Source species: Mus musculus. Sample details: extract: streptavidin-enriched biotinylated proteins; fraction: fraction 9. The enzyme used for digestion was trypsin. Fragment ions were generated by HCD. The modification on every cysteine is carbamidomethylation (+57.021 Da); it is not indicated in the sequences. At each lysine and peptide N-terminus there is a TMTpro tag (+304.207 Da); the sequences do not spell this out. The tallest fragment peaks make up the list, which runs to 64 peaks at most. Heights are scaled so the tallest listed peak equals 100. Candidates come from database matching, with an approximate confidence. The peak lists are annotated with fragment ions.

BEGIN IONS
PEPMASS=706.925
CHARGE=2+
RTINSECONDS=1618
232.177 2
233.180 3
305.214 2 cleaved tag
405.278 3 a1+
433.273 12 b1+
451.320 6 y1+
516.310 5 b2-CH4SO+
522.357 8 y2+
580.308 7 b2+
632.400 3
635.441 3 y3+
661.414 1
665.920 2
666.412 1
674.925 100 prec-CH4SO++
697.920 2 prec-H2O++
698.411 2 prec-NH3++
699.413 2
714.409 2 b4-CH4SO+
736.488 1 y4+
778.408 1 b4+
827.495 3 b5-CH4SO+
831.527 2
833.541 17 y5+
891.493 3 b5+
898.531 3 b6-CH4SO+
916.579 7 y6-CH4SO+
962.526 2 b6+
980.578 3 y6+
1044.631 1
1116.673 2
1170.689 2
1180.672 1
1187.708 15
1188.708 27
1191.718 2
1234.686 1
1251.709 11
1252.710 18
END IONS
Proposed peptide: QM[+15.9949]PTIAK (99%)
Modified residues: oxidation on M2; Bonds covered: 6 of 6; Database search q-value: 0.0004; Source protein: Ryanodine receptor 2 (Ryr2, E9Q401); Species: Mus musculus; Neutral mass: 1411.835 Da; Peptide ends: one end was not made by the enzyme; Stretches of unproven order: none